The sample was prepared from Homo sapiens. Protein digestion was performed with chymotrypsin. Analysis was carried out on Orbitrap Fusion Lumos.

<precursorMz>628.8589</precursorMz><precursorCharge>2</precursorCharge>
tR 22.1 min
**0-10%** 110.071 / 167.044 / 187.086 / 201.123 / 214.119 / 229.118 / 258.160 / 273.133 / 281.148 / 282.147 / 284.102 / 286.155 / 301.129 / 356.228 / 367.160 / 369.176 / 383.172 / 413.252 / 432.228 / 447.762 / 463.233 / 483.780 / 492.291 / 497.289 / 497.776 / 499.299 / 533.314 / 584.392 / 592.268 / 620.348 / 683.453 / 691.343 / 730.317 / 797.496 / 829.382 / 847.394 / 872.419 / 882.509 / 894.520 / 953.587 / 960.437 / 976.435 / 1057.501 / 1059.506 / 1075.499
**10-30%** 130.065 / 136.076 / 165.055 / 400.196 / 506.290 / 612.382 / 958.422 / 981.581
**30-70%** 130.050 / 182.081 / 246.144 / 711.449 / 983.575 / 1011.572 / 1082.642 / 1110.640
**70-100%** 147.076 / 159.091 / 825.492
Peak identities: y1 (147.076), y2 (246.144), y3 (432.228), b5 (499.299), b6 (612.382), b7 (711.449), b7++ (356.228), b8 (825.492), b8++ (413.252), b9 (1011.572), b9++ (506.290), b10 (1110.640), y1-NH3 (130.050), y2-NH3 (229.118), b9-H2O++ (497.289), b9-NH3++ (497.776), a7 (683.453), a8 (797.496), a9 (983.575), a10 (1082.642), parent-NH3++ (620.348), internal VT (201.123), internal VN (214.119), internal WV-CO (258.160), internal NW-CO (273.133), internal WV (286.155), internal NW (301.129), internal VNW (400.196), immonium W (159.091)
Sequence: ARVTALVNWVQ 99%
Modified residues: none
Molecular formula: C57H93N17O15
Mass error: -0.4 ppm
Matched intensity: 73%
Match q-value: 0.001
Protein match: Chymotrypsinogen A (P00766)
Taxon: Bos taurus
Neutral mass: 1255.703 Da
Residues the ladder does not order: A1-A5